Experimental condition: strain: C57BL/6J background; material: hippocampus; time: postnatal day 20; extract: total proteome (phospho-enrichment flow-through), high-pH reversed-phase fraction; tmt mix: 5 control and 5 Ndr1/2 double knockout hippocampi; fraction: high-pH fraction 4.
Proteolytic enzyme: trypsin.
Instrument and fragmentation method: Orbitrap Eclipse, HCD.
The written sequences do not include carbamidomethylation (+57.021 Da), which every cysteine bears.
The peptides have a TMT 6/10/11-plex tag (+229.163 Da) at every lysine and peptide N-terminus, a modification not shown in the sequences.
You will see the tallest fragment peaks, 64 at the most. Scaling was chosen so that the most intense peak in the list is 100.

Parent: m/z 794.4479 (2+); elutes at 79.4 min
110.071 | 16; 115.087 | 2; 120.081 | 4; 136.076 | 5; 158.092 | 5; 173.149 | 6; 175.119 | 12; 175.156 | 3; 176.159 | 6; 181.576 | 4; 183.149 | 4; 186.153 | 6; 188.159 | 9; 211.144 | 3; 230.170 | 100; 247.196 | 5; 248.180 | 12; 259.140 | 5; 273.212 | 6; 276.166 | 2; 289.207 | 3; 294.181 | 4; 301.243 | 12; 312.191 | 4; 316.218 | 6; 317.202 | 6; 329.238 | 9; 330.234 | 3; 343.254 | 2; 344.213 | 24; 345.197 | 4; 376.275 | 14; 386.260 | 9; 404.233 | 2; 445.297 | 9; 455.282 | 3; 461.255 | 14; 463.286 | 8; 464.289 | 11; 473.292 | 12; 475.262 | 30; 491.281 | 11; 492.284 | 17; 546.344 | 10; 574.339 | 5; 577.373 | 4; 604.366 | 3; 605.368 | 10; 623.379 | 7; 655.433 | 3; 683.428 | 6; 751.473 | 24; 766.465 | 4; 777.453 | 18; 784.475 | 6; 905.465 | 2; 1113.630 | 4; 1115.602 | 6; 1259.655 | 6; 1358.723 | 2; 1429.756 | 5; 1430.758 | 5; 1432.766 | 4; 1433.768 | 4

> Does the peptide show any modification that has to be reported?
Negative.

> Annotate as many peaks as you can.
158.092 -> y1-NH3, 175.119 -> y1, 230.170 -> cleaved tag, 259.140 -> y2-NH3, 276.166 -> y2, 294.181 -> PLT-H2O internal, 301.243 -> a1, 312.191 -> PLT internal, 329.238 -> b1, 386.260 -> b2, 445.297 -> a3, 455.282 -> b3-H2O, 473.292 -> b3, 475.262 -> y4, 655.433 -> a5, 683.428 -> b5, 766.465 -> b6-H2O, 784.475 -> b6, 905.465 -> y8, 1113.630 -> b9, 1115.602 -> y10, 1259.655 -> y12

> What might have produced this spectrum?
VGSPLTLTDAQTR (99%)

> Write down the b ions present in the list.
b1, b2, b3, b5, b6 and b9.

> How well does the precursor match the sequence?
Error in ppm: -1.2 (calculated m/z 794.4488).